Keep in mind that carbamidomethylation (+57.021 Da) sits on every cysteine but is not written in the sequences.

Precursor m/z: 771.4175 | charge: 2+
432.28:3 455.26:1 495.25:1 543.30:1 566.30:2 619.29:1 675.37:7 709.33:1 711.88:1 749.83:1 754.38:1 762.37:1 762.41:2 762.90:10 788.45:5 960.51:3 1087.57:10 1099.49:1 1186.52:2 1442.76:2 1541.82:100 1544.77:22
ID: VGNALGAGNIDQAK(+86.04)K
Certainty: unlikely, 35%
Lower-ranked matches: other, likely, 65%
Ion assignments:
ion	m/z
y3	432.28
y5	675.37
y6	788.45
y10	1087.57
y14	1442.76
b5	455.26
b9	754.38
b6-NH3	495.25
b7-NH3	566.30
parent-H2O++	762.41
parent-NH3++	762.90
parent	1541.82

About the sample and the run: The sample was obtained from Mus musculus. The sample: material: kidney. Protein cleavage by trypsin. Spectra were acquired on timsTOF Pro. Fragments with a clear isotope pattern were recalculated as singly charged ions.